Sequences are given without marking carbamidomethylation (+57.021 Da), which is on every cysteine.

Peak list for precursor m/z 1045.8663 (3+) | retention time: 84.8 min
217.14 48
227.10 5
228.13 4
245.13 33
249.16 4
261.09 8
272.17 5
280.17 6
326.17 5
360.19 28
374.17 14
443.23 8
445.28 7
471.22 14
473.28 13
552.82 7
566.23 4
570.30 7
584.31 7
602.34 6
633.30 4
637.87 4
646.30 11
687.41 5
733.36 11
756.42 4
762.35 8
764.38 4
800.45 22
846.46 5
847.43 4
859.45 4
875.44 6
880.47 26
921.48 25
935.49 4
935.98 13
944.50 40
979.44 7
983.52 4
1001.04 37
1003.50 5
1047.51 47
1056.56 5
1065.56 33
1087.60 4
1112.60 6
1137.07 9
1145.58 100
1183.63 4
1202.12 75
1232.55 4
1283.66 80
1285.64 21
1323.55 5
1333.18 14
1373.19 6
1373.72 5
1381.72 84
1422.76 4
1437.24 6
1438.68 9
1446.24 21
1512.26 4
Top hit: LMEPVYLCEIQCPEVAVGGIYGVLNRR
How sure: secure
Mods: only the fixed ones | Molecular formula: C138H223N37O40S3 | Monoisotopic mass: 3134.5715 Da | Cleavages seen: 15 of 26 | Protein match: Tr-type G domain-containing protein (A0A7M7G7I0) | Protein positions: 726-752 | Taxon: Nasonia vitripennis | Stretches of unproven order: L1-M2, P13-E14, G18-R27
What each peak is:
552.82: y_10^2
602.34: y_11^2
637.87: y_12^2
687.41: y_13^2
800.45: y_15^2
880.47: y_16^2
944.50: y_17^2
1001.04: y_18^2
1065.56: y_19^2
1145.58: y_20^2
1202.12: y_21^2
1283.66: y_22^2
1333.18: y_23^2
1381.72: y_24^2
921.48: y_24^3
1446.24: y_25^2
245.13: b_2
374.17: b_3
471.22: b_4
570.30: b_5
733.36: b_6
846.46: b_7
1087.60: y_10-NH3
935.49: y_17-H2O^2
935.98: y_17-NH3^2
1056.56: y_19-H2O^2
1137.07: y_20-NH3^2
1373.19: y_24-NH3^2
1437.24: y_25-H2O^2
217.14: a_2
443.23: a_4
227.10: int. EP
228.13: int. LN
261.09: int. ME
326.17: int. EPV
360.19: int. PVY
473.28: int. PVYL
566.23: int. YLCE
633.30: int. PVYLC
762.35: int. PVYLCE

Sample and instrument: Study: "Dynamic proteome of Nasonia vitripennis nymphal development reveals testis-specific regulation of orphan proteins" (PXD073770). The biological material was derived from Nasonia vitripennis. Proteins were digested with trypsin. These spectra were measured on Q Exactive HF.